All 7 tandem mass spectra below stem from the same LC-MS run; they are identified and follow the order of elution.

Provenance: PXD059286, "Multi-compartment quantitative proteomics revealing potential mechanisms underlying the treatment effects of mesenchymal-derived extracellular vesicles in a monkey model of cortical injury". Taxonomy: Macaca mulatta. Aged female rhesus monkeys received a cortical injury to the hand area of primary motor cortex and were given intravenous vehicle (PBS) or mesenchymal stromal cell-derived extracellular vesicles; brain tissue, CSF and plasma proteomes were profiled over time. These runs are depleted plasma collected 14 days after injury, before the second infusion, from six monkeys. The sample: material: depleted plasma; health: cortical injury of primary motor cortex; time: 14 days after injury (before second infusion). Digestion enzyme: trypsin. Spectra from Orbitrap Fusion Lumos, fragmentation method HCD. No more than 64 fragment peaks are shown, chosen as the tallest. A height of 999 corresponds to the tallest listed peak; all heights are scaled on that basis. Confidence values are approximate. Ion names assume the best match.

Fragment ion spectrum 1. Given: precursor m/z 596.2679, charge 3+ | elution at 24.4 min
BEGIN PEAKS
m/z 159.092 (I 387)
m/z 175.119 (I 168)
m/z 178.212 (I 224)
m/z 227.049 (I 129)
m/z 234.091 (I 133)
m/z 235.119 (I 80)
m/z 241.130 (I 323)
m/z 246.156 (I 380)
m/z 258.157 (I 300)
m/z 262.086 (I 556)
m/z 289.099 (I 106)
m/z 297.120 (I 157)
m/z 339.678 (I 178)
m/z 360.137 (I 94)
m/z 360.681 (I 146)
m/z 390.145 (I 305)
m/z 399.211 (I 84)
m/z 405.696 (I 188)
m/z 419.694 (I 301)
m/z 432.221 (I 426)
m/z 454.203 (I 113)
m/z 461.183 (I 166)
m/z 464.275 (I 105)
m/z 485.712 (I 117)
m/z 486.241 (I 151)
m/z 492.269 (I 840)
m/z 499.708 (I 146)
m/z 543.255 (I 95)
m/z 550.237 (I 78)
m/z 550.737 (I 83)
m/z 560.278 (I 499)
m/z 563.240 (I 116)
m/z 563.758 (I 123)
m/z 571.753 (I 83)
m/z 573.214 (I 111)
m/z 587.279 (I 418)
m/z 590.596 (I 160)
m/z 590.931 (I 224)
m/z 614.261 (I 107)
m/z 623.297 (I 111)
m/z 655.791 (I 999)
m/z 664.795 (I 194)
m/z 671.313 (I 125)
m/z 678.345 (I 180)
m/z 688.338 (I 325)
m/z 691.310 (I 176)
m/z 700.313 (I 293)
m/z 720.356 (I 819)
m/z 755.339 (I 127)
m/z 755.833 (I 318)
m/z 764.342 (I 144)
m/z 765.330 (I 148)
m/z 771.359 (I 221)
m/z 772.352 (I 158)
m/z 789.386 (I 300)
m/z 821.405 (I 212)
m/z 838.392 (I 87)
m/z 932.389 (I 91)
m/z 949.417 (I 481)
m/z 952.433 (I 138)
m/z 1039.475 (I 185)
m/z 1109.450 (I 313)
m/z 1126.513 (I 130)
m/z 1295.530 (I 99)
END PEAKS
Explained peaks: {"imm(W)": 159.092, "y1": 175.119, "int(PH)": 235.119, "b2-17": 241.130, "y2": 246.156, "b2": 258.157, "b5^2": 339.678, "b6^2": 419.694, "y4": 432.221, "a4": 464.275, "b4": 492.269, "b7^2": 499.708, "y5-17": 543.255, "b8^2": 550.237, "b8^2+i": 550.737, "y5": 560.278, "prec-17^3": 590.596, "prec-17^3+i": 590.931, "b9^2": 614.261, "y6-17": 671.313, "b5": 678.345, "y6": 688.338, "y12^2": 765.330, "y7-17": 772.352, "y7": 789.386, "y8-17": 932.389, "y8": 949.417, "y9": 1109.450, "y10": 1295.530}
Suggested sequence: TRPHWC(+57.02)C(+57.02)TQQGEAR
Chance of being right: 99%
Alternative assignments: none found
Modified residues: carbamidomethylation on C6 and carbamidomethylation on C7; Calculated mass: 1785.7788 Da; Mass error: +1.7 ppm; Backbone bonds with an ion: 10 of 13; Protein match: Extracellular matrix protein 1 (ECM1, A0A5K1UPK1); Order not fixed by the main ion series: T1-R2, P3-H4, G11-E12
Likely also present: TC(+57.02)QAWSSM(+15.99)TPHSHSR, 3+, precursor 596.92. Ions: b2 262.086, b3 390.145, y3 399.211, b4 461.183, y4 486.241, y5 623.297, y6 720.356, y7 821.405

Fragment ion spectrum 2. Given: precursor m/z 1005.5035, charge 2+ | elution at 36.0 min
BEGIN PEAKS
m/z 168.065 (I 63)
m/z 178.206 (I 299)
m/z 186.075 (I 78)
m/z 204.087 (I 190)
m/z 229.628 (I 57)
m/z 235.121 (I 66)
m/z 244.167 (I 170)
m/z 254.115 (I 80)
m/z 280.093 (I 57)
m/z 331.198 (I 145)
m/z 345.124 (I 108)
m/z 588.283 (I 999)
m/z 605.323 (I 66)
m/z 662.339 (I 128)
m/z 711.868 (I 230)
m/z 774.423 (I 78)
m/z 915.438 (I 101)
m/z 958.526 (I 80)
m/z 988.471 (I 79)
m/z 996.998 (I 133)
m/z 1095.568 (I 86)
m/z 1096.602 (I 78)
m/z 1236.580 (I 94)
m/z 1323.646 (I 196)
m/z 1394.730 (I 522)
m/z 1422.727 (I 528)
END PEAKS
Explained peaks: {"y2": 244.167, "y3": 331.198, "int(PC(+57.02)S)": 345.124, "y5": 588.283, "b12^2": 662.339, "b13^2": 711.868, "b7": 774.423, "y8": 915.438, "b9": 958.526, "prec-17^2": 996.998, "b10": 1095.568, "y11": 1236.580, "b12": 1323.646, "a13": 1394.730, "b13": 1422.727}
Suggested sequence: GSVFLRNPSHNNVPC(+57.02)SPK
Chance of being right: 90%
Alternative assignments: none found
Modified residues: carbamidomethylation on C15; Calculated mass: 2008.9901 Da; Mass error: +1.2 ppm; Backbone bonds with an ion: 7 of 17; Order not fixed by the main ion series: G1-N7, P8-S9, P14-C15, P17-K18

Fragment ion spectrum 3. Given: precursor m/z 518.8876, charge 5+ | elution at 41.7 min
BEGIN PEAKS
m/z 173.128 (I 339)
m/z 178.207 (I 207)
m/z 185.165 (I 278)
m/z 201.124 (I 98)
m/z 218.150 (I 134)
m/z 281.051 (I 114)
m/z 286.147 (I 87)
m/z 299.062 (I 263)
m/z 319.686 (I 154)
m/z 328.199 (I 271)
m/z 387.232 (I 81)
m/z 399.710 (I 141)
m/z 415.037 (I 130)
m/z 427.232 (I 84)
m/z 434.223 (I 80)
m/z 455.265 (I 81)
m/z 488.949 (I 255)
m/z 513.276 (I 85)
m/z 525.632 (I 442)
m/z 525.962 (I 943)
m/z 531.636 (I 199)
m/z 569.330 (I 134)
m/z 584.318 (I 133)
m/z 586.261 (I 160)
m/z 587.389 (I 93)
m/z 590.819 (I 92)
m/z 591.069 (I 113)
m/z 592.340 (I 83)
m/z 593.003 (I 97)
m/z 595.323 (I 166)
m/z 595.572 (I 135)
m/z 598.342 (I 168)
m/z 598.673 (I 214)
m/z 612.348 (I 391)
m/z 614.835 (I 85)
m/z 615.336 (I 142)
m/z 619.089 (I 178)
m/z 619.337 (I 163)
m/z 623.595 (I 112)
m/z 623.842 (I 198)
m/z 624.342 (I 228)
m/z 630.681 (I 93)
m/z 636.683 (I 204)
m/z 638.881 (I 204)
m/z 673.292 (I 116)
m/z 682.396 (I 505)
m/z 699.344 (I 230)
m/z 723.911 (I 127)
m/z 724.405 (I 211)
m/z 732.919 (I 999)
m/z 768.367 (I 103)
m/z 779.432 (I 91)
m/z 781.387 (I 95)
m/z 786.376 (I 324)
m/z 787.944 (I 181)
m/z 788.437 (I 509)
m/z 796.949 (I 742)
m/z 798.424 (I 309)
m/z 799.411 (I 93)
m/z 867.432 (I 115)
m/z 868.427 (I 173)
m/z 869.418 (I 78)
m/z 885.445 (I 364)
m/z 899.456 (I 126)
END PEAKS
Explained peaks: {"a2": 185.165, "y2-17": 201.124, "y2": 218.150, "y7^2": 387.232, "b7^2": 399.710, "b8-18^2": 434.223, "y12^3": 455.265, "y13^3": 488.949, "int(LREN)": 513.276, "y14^3": 531.636, "y15^3": 569.330, "y5": 587.389, "b5-17": 595.323, "y16^3": 598.342, "y16^3+i": 598.673, "b5": 612.348, "y17^3": 636.683, "y11^2": 638.881, "y12^2": 682.396, "y13-18^2": 723.911, "y13-17^2": 724.405, "y13^2": 732.919, "b7-17": 781.387, "y14-18^2": 787.944, "y14-17^2": 788.437, "y14^2": 796.949, "b8-18": 867.432, "b8": 885.445}
Suggested sequence: VLRENADSLQTSLRPHADQLKAK
Chance of being right: 99%
Alternative assignments: none found
Modified residues: none; Calculated mass: 2589.3987 Da; Mass error: +1.1 ppm; Backbone bonds with an ion: 11 of 22; Order not fixed by the main ion series: V1-N5, L13-H16, A17-D18, Q19-K21, A22-K23

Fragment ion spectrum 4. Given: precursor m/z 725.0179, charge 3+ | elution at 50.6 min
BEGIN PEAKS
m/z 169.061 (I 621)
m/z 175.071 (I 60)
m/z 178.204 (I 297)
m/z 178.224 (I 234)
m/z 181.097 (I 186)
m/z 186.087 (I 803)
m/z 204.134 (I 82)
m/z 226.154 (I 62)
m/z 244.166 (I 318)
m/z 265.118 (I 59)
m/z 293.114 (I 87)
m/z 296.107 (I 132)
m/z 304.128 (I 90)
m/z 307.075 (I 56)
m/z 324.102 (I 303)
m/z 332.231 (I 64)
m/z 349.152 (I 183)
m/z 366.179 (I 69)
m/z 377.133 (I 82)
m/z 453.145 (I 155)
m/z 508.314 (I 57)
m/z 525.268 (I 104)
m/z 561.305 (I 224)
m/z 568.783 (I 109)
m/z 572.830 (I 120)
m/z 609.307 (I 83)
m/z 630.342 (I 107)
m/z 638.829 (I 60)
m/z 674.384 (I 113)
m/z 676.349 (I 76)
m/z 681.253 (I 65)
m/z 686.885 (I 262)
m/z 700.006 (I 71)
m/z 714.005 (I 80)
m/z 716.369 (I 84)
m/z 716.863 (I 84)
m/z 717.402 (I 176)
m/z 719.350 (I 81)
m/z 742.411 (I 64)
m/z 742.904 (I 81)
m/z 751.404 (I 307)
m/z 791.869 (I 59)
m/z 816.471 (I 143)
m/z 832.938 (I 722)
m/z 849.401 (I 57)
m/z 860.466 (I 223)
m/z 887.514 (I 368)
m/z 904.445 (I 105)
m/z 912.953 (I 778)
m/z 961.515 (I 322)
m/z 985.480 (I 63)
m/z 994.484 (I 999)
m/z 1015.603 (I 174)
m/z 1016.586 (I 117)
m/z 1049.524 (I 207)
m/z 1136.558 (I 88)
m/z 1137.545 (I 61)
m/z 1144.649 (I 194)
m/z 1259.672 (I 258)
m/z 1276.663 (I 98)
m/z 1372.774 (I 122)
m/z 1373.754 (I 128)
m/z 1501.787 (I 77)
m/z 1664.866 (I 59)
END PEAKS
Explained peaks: {"b2-17": 169.061, "b2": 186.087, "y2-18": 226.154, "y2": 244.166, "int(YE-28)": 265.118, "int(YE)": 293.114, "int(YC(+57.02)-28)": 296.107, "int(YC(+57.02))": 324.102, "b3": 349.152, "int(C(+57.02)YE)": 453.145, "y5": 561.305, "y10^2": 572.830, "y11^2": 630.342, "y12^2": 686.885, "y6": 717.402, "prec-17^3": 719.350, "y13^2": 751.404, "y7": 816.471, "y14^2": 832.938, "y8": 887.514, "y15-17^2": 904.445, "y15^2": 912.953, "y16-18^2": 985.480, "y16^2": 994.484, "y9": 1015.603, "y10": 1144.649, "y11": 1259.672, "y12": 1372.774, "y14": 1664.866}
Suggested sequence: GQYC(+57.02)YELDEKAVRPGYPK
Chance of being right: 99%
Alternative assignments: none found
Modified residues: carbamidomethylation on C4; Calculated mass: 2172.0310 Da; Mass error: +0.4 ppm; Backbone bonds with an ion: 13 of 17; Order not fixed by the main ion series: G1-Q2, P14-Y16, P17-K18

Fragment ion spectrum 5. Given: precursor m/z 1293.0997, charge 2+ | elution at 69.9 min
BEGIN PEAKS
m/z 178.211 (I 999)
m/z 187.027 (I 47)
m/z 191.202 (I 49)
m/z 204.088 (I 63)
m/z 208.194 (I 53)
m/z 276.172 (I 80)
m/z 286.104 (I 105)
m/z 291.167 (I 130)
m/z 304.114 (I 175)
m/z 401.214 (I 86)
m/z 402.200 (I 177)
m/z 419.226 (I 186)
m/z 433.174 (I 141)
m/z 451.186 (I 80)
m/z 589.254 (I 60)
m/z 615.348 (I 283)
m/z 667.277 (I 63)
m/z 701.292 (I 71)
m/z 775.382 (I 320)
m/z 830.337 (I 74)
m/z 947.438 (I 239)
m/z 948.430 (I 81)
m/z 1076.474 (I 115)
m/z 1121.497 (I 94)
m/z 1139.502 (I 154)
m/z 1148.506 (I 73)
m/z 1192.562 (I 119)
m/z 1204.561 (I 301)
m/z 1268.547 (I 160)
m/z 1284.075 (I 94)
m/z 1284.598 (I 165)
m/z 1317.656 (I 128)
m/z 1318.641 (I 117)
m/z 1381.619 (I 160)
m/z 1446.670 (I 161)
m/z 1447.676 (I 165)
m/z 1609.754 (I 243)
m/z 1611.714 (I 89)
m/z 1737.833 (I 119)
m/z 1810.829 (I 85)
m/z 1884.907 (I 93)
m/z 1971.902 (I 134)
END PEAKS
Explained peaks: {"int(FK)": 276.172, "b3-18": 286.104, "y3": 291.167, "b3": 304.114, "y4-18": 401.214, "y4-17": 402.200, "y4": 419.226, "b4-18": 433.174, "b4": 451.186, "y6": 615.348, "b6": 701.292, "y7": 775.382, "b7-18": 830.337, "y9": 947.438, "y10": 1076.474, "b9-18": 1121.497, "b9": 1139.502, "y11": 1204.561, "b10": 1268.547, "prec-18^2": 1284.075, "prec-17^2": 1284.598, "y12": 1317.656, "b11": 1381.619, "y13": 1446.670, "y13+i": 1447.676, "y14": 1609.754, "y15": 1737.833, "b15": 1810.829, "y16": 1884.907}
Suggested sequence: SDTFYSFKYEIKEGDC(+57.02)PVQSGK
Chance of being right: 99%
Alternative assignments: none found
Modified residues: carbamidomethylation on C16; Calculated mass: 2584.1792 Da; Mass error: +2.2 ppm; Backbone bonds with an ion: 14 of 21; Protein match: Cystatin kininogen-type domain-containing protein (KNG1, G7MK69); Order not fixed by the main ion series: S1-T3, Y5-S6, G14-D15, P17-V18, S20-K22

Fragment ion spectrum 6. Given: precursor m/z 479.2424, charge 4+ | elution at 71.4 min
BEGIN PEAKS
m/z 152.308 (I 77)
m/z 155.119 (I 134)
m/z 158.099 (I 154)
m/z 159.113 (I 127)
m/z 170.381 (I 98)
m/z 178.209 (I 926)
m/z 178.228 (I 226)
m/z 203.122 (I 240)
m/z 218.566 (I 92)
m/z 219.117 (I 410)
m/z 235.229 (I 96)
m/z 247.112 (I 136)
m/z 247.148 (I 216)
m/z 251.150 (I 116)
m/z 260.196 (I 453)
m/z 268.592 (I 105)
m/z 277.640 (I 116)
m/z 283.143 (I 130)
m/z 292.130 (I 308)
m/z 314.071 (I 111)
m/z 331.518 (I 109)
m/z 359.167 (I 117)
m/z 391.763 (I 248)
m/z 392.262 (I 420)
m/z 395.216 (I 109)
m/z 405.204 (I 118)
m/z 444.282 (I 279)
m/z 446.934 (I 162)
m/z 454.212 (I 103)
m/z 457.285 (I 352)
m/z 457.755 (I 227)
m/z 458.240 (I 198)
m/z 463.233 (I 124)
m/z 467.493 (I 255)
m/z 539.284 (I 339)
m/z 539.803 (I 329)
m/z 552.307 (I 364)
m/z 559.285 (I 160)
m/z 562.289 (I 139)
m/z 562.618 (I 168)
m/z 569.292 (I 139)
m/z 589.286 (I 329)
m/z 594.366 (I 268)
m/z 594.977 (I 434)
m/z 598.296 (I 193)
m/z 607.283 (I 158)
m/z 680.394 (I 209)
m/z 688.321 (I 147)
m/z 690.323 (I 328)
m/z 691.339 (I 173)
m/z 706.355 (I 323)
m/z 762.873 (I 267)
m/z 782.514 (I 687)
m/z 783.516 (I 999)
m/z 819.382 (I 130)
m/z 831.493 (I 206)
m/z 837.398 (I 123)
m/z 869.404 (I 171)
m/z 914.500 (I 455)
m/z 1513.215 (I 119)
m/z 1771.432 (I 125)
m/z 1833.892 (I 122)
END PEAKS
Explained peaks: {"a2": 203.122, "y2": 260.196, "int(RSD)": 359.167, "y7^2": 457.755, "int(VRSD)": 458.240, "y8^2": 539.284, "y4": 552.307, "b5": 589.286, "y14^3": 594.977, "y5": 680.394, "b6": 690.323, "b7-18": 819.382, "b7": 837.398, "y7": 914.500}
Suggested sequence: MVRSDTFYSFKYEIK
Chance of being right: 99%
Alternative assignments: none found
Modified residues: none; Calculated mass: 1912.9393 Da; Mass error: +0.6 ppm; Backbone bonds with an ion: 8 of 14; Protein match: Cystatin kininogen-type domain-containing protein (KNG1, G7MK69); Order not fixed by the main ion series: V2-D5, S9-F10, Y12-E13, I14-K15

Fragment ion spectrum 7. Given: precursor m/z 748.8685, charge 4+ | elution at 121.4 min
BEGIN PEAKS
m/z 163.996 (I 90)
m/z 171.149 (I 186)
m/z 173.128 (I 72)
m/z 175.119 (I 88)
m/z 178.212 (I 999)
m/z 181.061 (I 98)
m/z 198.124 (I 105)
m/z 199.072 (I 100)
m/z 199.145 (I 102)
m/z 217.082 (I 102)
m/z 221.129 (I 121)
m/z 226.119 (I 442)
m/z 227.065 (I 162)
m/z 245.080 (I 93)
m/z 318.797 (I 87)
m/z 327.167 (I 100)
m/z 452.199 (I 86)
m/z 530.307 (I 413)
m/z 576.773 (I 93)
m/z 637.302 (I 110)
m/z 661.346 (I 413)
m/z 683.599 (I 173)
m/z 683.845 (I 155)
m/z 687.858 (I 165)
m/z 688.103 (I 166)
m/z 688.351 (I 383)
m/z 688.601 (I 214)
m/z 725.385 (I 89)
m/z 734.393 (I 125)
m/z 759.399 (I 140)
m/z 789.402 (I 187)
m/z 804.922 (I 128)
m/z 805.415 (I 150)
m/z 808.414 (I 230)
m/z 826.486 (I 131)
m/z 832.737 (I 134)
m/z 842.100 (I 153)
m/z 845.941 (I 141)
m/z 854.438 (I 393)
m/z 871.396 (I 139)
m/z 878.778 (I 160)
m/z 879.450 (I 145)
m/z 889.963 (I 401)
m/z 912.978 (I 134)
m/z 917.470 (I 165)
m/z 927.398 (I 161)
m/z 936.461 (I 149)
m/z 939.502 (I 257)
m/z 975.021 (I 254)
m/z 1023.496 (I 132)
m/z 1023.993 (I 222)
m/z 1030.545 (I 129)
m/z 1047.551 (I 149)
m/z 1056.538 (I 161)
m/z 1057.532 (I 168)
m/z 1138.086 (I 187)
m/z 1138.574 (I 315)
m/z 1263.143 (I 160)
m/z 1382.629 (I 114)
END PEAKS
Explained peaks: {"y1": 175.119, "a2": 217.082, "b2-18": 227.065, "b2": 245.080, "int(PQT)": 327.167, "y4": 530.307, "int(PQTFY)": 637.302, "y5": 661.346, "y6": 789.402, "y13^2": 804.922, "y14-17^2": 845.941, "y14^2": 854.438, "y15^2": 889.963, "y7": 936.461, "y16^2": 939.502, "y17^2": 975.021, "y18-18^2": 1047.551, "y18^2": 1056.538, "y19^2": 1138.086}
Suggested sequence: EDPQTFYYAVAVVKKDSDFQMNQLR
Chance of being right: 99%
Alternative assignments: none found
Modified residues: none; Calculated mass: 2991.4437 Da; Mass error: +0.4 ppm; Backbone bonds with an ion: 13 of 24; Order not fixed by the main ion series: E1-D2, P3-F6, V13-D18, N22-L24